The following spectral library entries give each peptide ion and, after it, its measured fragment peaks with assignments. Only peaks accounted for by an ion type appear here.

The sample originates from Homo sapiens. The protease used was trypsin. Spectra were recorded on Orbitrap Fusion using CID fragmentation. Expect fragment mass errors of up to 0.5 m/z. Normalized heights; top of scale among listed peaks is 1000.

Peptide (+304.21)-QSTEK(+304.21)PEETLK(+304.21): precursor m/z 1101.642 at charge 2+
[433.25,130] <b1>
[451.34,283] <y1>
[564.35,70] <y2>
[621.44,67] <b3>
[665.43,227] <y3>
[726.94,78] <y7 2+>
[750.38,360] <b4>
[794.53,152] <y4>
[820.02,70] <b9 2+>
[842.20,67] <y9 2+>
[876.52,187] <b10 2+ or y10-H2O 2+>
[885.72,207] <y10 2+>
[1020.66,1000] <y6>
[1021.62,295] <y6 isotope>
[1092.74,608] <precursor-H2O 2+>
[1182.74,933] <b5>
[1183.73,265] <b5 isotope>
[1408.82,199] <b7>
[1409.78,78] <b7 isotope>
[1452.99,297] <y7>
[1453.93,90] <y7 isotope>
[1537.87,268] <b8>
[1582.07,118] <y8>
[1620.98,60] <b9-H2O>
[1639.05,105] <b9>
[1752.01,273] <b10>
[1770.04,247] <y10>
[1770.97,72] <y10 isotope>
Conf.: almost certain, 99%